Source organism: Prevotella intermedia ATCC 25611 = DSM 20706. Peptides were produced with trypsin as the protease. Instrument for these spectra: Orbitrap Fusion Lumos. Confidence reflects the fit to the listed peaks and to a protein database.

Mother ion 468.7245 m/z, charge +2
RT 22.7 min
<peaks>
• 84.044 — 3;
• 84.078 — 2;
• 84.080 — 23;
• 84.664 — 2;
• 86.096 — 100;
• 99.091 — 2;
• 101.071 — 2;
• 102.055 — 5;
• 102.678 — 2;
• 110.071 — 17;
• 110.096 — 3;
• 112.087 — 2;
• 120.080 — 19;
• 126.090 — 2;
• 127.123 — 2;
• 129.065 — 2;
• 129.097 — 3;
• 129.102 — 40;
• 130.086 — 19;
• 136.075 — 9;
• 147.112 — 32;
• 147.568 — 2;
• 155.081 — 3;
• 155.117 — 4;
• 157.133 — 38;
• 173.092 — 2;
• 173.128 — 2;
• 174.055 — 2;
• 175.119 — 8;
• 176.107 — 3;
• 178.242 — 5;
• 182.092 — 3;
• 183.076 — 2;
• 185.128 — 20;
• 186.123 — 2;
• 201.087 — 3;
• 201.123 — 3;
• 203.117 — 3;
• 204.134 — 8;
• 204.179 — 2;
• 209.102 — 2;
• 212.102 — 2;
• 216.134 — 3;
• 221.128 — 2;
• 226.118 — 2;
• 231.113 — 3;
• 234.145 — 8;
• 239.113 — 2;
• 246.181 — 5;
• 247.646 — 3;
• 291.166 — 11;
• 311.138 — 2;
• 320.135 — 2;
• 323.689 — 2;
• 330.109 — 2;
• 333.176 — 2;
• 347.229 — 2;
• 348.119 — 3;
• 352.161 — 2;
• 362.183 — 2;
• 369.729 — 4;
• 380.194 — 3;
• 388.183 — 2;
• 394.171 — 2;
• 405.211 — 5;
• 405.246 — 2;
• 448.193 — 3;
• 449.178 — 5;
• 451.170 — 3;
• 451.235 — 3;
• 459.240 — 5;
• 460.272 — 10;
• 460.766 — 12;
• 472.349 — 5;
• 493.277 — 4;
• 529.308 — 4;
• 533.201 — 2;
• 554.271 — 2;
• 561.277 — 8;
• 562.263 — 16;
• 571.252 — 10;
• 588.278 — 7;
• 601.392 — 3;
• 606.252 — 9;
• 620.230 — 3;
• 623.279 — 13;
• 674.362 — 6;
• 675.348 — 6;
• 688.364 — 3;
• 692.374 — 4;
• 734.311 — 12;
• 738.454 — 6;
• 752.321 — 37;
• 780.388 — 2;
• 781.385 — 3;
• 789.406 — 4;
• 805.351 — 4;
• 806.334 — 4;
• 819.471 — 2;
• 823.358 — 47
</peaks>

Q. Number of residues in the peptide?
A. It contains 8 residues.

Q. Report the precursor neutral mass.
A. Mass (neutral) 935.434 Da, computed as (m/z − 1.00728) × 2.

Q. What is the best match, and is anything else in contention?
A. LAEW[Dioxidation]NSGK
Estimated probability: 90%
Lower-ranked matches: none in contention

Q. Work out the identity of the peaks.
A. 84.044 E-H2O immonium, 84.080 K-NH3 immonium, 86.096 L/I immonium, 102.055 E immonium, 129.102 y1-H2O, 130.086 y1-NH3, 147.112 y1, 157.133 a2, 173.092 internal AE-CO, 183.076 internal AE-H2O, 185.128 b2, 186.123 y2-H2O, 201.087 internal AE, 204.134 y2, 291.166 y3, 330.109 internal EW[Dioxidation]-H2O, 348.119 internal EW[Dioxidation], 388.183 y4-NH3, 405.211 y4, 533.201 internal AEW[Dioxidation]N, 606.252 y5-NH3, 623.279 y5, 734.311 y6-H2O, 752.321 y6, 805.351 y7-H2O, 806.334 y7-NH3, 823.358 y7

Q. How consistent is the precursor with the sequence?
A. The calculated m/z comes out at 468.7247, for an error of -0.4 ppm.